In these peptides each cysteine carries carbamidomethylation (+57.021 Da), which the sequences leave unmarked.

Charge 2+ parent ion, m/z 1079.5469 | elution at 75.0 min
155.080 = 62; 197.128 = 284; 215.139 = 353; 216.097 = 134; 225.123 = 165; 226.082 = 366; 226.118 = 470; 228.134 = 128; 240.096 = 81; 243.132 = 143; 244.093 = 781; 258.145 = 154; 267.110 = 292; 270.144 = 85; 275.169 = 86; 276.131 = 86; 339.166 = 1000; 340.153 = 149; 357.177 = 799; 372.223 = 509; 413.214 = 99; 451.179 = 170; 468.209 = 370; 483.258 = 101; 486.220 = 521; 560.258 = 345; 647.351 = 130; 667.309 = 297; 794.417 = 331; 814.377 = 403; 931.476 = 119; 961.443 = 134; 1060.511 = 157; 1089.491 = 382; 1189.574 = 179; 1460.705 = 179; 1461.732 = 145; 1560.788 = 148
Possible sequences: {"ELNELVSAIEEHFFQPQK": 0.99}
Elemental formula: C98H148N24O31
Monoisotopic mass: 2157.0742 Da
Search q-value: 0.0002
Species: Homo sapiens
Order taken from the database: E1-L2, L5-V6, S7-I9, F14-Q15, Q17-K18
Ions assigned: y2 (275.169), y3 (372.223), y5 (647.351), y6 (794.417), y7 (931.476), y8 (1060.511), y9 (1189.574), y12 (1460.705), b2 (243.132), b3 (357.177), b4 (486.220), y2-NH3 (258.145), y4-NH3 (483.258), b2-H2O (225.123), b3-H2O (339.166), b3-NH3 (340.153), b4-H2O (468.209), a2 (215.139), internal-NE-CO (216.097), internal-NE-H2O (226.082), internal-QP (226.118), internal-LN (228.134), internal-NE (244.093), internal-EH (267.110), internal-HFFQ (560.258)

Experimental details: The sample originates from Homo sapiens. Experimental condition: material: skin, forearm (sun-exposed); extract: cellular fraction (NaCl/CHAPS). The protease here was trypsin. Data acquired on LTQ Orbitrap Velos.